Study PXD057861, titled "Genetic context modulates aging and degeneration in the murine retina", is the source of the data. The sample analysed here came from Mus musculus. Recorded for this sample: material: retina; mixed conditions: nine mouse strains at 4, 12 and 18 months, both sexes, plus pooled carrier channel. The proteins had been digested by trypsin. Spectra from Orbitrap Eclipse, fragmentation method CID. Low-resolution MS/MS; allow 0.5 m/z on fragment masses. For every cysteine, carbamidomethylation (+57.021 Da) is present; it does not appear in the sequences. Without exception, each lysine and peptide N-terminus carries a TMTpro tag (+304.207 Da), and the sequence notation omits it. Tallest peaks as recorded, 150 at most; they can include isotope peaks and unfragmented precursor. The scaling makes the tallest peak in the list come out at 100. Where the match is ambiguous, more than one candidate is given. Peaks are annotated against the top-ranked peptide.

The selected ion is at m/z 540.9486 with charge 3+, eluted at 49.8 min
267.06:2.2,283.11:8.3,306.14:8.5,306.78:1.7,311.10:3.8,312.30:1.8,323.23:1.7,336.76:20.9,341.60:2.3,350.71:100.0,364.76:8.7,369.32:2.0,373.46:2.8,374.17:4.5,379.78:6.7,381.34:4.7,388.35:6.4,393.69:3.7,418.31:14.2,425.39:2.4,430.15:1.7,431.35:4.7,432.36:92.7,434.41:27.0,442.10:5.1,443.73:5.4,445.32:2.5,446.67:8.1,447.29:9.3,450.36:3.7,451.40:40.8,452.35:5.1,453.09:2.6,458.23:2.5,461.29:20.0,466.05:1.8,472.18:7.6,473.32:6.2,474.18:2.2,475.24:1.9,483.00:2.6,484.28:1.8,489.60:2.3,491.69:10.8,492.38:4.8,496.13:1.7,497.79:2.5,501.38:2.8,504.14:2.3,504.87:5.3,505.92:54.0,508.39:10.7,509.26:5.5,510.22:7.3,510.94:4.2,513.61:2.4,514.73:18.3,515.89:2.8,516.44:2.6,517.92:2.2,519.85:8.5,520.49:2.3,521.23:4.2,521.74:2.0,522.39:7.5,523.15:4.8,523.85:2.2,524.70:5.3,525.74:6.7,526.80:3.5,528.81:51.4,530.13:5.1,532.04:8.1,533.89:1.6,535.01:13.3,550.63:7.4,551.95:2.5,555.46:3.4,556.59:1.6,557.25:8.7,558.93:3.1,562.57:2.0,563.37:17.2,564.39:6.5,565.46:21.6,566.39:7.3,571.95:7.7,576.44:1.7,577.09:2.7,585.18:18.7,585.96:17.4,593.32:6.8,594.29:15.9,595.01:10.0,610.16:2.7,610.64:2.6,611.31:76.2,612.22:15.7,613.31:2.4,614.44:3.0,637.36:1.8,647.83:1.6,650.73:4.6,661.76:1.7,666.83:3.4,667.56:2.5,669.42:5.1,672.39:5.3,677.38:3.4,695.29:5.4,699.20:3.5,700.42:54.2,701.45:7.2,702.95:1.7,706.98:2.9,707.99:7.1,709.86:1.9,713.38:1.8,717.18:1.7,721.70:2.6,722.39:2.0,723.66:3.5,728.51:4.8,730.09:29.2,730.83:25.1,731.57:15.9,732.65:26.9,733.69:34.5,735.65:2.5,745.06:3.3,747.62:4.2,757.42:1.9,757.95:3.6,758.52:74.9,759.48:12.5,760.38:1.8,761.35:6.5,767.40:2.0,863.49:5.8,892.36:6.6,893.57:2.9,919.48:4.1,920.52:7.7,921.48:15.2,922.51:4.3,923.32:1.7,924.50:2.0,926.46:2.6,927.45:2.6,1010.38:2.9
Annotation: 451.40 [y1], 611.31 [y2], 758.52 [y3], 921.48 [y4], 461.29 [y4(2+)], 434.41 [b1], 563.37 [b2], 700.42 [b3], 350.71 [b3(2+)], 863.49 [b4], 432.36 [b4(2+)], 505.92 [b5(2+)], 672.39 [a3], 594.29 [y6(2+) or y2-NH3], 535.01 [p-H2O(3+)], 452.35 [y1 M+1], 564.39 [b2 M+1], 612.22 [y2 M+1], 701.45 [b3 M+1], 759.48 [y3 M+1], 922.51 [y4 M+1]
Potential peptides: {"EEHYFCK": "confident"}
Precursor mass error: -1.4 ppm
Explained intensity: 46%
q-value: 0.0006
Protein: ADP-ribose glycohydrolase MACROD1 (Macrod1, Q922B1)
Taxon: Mus musculus
Observed mass: 1619.824 Da
Residues the ladder does not order: none